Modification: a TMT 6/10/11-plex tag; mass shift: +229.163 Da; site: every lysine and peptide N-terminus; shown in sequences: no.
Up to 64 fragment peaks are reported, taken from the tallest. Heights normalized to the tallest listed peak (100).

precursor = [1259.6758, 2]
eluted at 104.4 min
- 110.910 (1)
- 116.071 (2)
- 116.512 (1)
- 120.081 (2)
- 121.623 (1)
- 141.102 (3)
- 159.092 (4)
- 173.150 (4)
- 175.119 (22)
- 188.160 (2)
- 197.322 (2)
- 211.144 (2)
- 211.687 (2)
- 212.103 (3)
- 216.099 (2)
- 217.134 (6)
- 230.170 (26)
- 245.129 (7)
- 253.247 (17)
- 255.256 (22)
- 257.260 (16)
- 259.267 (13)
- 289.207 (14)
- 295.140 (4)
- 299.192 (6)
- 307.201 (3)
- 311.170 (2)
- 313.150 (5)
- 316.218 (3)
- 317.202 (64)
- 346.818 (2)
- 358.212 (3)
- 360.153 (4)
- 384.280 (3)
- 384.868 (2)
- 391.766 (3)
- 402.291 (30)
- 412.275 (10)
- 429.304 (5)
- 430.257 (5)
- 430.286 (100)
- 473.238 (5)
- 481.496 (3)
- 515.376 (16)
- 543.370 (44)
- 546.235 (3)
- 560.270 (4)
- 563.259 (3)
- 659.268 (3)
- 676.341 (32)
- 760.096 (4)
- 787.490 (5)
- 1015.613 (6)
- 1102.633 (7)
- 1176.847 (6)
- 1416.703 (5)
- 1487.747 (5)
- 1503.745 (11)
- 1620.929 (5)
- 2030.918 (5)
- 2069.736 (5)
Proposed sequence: SLLPFIDSPNTLLSDLWSDR
Conf.: good, 90%
Modifications: only the fixed ones
Theoretical neutral mass: 2517.3318 Da
Precursor error: +2.1 ppm
Intensity explained: 73%
Bonds covered: 9 of 19
Termini: one end was not made by the enzyme
Stretches of unproven order: P4-F5, I6-D7, P9-D15, W17-D19
Assignments:
- 120.081: immonium F
- 159.092: immonium W
- 175.119: y(1)
- 211.144: internal LP
- 212.103: internal PN
- 216.099: internal NT
- 217.134: internal PF-CO
- 230.170: whole tag
- 245.129: internal PF
- 289.207: a(1)
- 295.140: internal PNT-H2O
- 313.150: internal PNT
- 317.202: b(1)
- 358.212: internal LPF
- 360.153: y(3)-NH3
- 402.291: a(2)
- 412.275: b(2)-H2O
- 430.286: b(2)
- 473.238: internal PFID
- 515.376: a(3)
- 543.370: b(3)
- 546.235: y(4)-NH3
- 560.270: internal PFIDS
- 563.259: y(4)
- 676.341: y(5)
- 787.490: b(5)
- 1102.633: b(8)
- 1416.703: y(12)
- 1503.745: y(13)

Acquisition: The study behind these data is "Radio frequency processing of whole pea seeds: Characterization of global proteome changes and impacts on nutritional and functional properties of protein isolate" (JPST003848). Biological source: Lathyrus oleraceus subsp. oleraceus. Digestion protease: trypsin. The instrument in this experiment was Q Exactive.